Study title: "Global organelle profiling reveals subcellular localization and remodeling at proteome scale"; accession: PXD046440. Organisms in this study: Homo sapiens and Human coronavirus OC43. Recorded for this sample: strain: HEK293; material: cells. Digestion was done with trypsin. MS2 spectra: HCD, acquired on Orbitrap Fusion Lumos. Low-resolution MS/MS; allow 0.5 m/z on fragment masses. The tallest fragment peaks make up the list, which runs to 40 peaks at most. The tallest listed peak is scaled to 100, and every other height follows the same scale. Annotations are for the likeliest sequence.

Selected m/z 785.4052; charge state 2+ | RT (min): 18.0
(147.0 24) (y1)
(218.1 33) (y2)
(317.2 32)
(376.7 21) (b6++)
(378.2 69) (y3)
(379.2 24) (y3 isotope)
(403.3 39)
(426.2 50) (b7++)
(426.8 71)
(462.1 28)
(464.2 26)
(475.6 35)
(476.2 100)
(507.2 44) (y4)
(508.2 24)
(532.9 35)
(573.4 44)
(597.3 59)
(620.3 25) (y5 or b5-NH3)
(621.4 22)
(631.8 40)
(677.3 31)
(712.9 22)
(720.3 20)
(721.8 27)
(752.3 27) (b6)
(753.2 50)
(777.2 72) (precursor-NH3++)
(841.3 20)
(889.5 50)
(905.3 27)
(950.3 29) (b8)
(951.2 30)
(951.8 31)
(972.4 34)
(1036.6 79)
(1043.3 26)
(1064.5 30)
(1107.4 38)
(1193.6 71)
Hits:
  RLETHDVVIEC(+57.02)AK | 99%
Molecular formula: C66H112N20O22S
Calculated monoisotopic mass: 1568.7981 Da
Share of listed intensity explained: 27%
Backbone bonds with an ion: 7 of 12
Taxon: Homo sapiens
Measured neutral mass: 1568.796 Da